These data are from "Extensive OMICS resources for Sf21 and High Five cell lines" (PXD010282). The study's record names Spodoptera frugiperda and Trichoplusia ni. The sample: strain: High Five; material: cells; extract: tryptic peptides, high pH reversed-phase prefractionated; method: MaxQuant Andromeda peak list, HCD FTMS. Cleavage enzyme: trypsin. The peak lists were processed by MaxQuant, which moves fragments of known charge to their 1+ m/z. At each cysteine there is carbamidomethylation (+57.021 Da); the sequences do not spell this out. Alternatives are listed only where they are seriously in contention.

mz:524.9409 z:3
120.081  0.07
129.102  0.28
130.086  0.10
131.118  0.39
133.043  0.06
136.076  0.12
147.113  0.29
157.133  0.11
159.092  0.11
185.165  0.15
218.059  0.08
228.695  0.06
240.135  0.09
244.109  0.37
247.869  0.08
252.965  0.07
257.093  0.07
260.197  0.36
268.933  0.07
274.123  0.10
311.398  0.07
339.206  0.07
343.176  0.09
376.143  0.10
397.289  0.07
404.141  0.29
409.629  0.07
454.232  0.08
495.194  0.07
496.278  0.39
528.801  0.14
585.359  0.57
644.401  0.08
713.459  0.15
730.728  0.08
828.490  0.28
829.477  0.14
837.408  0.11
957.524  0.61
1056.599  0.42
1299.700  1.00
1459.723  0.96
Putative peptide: LCGWVEDKPVEIK, probability 99%
Formula: C71H113N17O21S | Mass error: -0.6 ppm | Share of listed intensity explained: 71% | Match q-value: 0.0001
Peak labels: 129.102 -> y(1)-H2O | 130.086 -> y(1)-NH3 | 133.043 -> immonium C(cam) | 147.113 -> y(1) | 159.092 -> immonium W | 218.059 -> CG internal | 244.109 -> GW internal | 260.197 -> y(2) | 274.123 -> b(2) | 343.176 -> GWV internal | 404.141 -> CGW internal | 528.801 -> y(9)^2 | 585.359 -> y(5) | 713.459 -> y(6) | 828.490 -> y(7) | 957.524 -> y(8) | 1056.599 -> y(9) | 1299.700 -> y(11) | 1459.723 -> y(12)